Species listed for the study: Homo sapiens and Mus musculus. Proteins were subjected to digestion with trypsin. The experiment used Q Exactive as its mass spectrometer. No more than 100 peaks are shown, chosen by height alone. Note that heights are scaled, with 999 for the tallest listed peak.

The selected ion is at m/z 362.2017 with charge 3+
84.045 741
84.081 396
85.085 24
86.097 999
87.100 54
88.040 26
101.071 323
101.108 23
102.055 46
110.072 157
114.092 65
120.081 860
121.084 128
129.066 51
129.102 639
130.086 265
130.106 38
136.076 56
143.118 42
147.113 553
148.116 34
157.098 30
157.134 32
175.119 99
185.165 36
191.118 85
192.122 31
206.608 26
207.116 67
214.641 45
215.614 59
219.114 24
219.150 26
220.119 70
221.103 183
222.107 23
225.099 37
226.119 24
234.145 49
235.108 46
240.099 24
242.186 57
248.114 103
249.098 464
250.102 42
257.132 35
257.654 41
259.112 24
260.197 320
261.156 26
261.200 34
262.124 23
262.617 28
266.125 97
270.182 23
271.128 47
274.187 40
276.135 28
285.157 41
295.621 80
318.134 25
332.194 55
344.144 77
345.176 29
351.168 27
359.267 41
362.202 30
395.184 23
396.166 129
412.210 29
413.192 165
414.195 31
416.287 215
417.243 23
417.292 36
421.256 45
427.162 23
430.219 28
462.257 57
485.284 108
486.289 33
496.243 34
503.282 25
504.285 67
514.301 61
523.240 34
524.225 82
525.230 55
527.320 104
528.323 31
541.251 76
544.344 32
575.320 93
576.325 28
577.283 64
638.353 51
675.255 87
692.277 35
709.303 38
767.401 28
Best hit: QHFQQGVIK (secure)
PTMs: none; Formula: C49H77N15O13; Theoretical neutral mass: 1083.5825 Da; Mass error: +0.7 ppm; Intensity explained: 74%; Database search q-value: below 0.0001; Source protein: Activating signal cointegrator 1 complex subunit 3 (ASCC3, Q8N3C0); Position in protein: 519-527; Protein's organism: Homo sapiens
Labelled peaks:
mz,ion
86.10,immonium L/I
120.08,immonium F
84.05,immonium Q-NH3
129.10,y1-H2O
147.11,y1
249.10,b2-NH3
84.08,immonium K-NH3
101.07,a1
260.20,y2
130.09,y1-NH3
416.29,y4
413.19,b3
110.07,immonium H
396.17,b3-NH3
121.08,immonium F isotope
527.32,y5-NH3
248.11,b2-H2O
266.13,b2
524.23,b4-NH3
541.25,b4
242.19,y2-H2O
525.23,b4-NH3 isotope
87.10,immonium L/I isotope
271.13,b4 2+
250.10,b2-NH3 isotope
285.16,internal QGV
359.27,y3
709.30,b6-NH3
130.11,y1-H2O isotope
417.29,y4 isotope
261.20,y2 isotope
523.24,b4-H2O
148.12,y1 isotope
544.34,y5
528.32,y5-NH3 isotope
414.20,b3 isotope
157.10,internal GV
362.20,precursor 3+
262.62,b4-NH3 2+
276.14,internal FQ
85.09,immonium K-NH3 isotope
262.12,b4-H2O 2+
270.18,internal GVI
395.18,b3-H2O
101.11,immonium K